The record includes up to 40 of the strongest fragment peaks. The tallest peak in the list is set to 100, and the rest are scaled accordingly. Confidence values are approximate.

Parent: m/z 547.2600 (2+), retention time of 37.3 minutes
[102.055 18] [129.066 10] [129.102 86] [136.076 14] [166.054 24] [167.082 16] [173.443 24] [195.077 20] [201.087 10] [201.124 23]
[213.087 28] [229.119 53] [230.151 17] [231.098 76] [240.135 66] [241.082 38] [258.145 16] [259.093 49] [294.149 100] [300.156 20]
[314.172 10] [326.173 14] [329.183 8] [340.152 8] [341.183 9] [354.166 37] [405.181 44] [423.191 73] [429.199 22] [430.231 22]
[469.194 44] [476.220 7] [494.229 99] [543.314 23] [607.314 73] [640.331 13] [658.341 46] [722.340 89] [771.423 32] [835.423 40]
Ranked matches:
* EELDLAEKM(+15.99) 0.99
Molecular formula: C45H76N10O19S; Explained intensity: 83%; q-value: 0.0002; Protein: Bromodomain-containing protein 8 (BRD8, Q9H0E9); Position in protein: 392-400; Protein's organism: Homo sapiens; Measured neutral mass: 1092.505 Da; Order not shown by the fragments: none
Peak annotations: 102.055: a1 | 166.054: y1 | 201.087: AE internal | 201.124: LD-CO internal | 229.119: LD internal | 230.151: y2-CH4SO | 231.098: a2 | 240.135: EK-H2O internal | 241.082: b2-H2O | 258.145: EK internal | 259.093: b2 | 294.149: y2 | 300.156: DLA internal | 314.172: LAE internal | 329.183: AEK internal | 354.166: b3-H2O | 405.181: y3-H2O | 423.191: y3 | 429.199: DLAE internal | 430.231: y4-CH4SO | 469.194: b4-H2O | 476.220: y4-H2O | 494.229: y4 | 543.314: y5-CH4SO | 607.314: y5 | 658.341: y6-CH4SO | 722.340: y6 | 771.423: y7-CH4SO | 835.423: y7

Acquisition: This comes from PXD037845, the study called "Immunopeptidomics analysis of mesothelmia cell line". The analysed material came from Homo sapiens. Sample preparation did not include digestion with a protease. MS used: Orbitrap Fusion.